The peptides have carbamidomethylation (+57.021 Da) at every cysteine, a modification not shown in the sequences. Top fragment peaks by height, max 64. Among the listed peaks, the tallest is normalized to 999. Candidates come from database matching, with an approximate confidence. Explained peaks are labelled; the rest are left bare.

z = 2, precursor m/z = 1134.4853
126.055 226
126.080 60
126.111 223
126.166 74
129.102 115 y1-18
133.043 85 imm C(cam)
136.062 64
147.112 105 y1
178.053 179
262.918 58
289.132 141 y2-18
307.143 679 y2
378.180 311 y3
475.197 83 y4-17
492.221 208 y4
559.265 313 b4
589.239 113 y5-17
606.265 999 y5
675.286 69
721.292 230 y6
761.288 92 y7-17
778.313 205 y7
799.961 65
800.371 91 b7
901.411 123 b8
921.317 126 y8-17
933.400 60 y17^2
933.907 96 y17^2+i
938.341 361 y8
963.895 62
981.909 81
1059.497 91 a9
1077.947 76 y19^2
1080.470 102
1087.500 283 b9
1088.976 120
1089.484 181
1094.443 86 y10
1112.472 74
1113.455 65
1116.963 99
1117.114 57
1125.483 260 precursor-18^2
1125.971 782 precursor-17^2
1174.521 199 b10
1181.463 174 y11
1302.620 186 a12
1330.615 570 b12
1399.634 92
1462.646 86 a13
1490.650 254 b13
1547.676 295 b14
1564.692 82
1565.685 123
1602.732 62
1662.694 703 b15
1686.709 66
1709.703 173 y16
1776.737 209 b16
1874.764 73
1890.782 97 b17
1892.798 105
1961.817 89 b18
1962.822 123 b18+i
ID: LCERPSGTWSGVCGN[Deamidated]NNACK (very strong)
PTMs: deamidation on N15 | Intensity explained: 79% | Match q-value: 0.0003

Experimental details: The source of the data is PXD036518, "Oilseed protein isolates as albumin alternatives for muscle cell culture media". Digestion enzyme: trypsin. Fragmentation: HCD; instrument: Orbitrap Exploris 480.